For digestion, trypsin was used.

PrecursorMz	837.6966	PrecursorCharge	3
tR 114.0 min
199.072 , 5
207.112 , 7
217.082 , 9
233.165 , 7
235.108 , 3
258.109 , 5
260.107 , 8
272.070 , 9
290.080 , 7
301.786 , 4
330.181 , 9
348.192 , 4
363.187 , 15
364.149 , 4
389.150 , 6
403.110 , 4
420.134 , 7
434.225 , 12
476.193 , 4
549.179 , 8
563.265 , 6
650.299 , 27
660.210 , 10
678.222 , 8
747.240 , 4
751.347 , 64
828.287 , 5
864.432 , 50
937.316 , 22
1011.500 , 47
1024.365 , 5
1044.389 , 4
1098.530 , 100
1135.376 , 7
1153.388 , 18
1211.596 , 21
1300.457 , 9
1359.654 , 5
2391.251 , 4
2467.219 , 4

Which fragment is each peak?
y3 = 363.19; y4 = 434.23; y5 = 563.27; y6 = 650.30; y7 = 751.35; y8 = 864.43; y9 = 1011.50; y10 = 1098.53; b2 = 290.08; b4 = 549.18; b5 = 678.22; b7 = 937.32; b8 = 1024.37; b9 = 1153.39; b10 = 1300.46; b2-H2O = 272.07; b3-H2O = 403.11; b5-H2O = 660.21; b9-H2O = 1135.38; SE-H2O internal = 199.07; SF-CO internal = 207.11; SE internal = 217.08; SF internal = 235.11; QE internal = 258.11; MQ internal = 260.11; FIS-H2O internal = 330.18; FIS internal = 348.19; SEF internal = 364.15; MQE internal = 389.15; C[+57.0215]MQ internal = 420.13

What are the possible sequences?
EC[+57.0215]MQEC[+57.0215]VSEFISFITSEASEK
Estimated confidence: high, 99%

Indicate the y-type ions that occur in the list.
y3, y4, y5, y6, y7, y8, y9 and y10.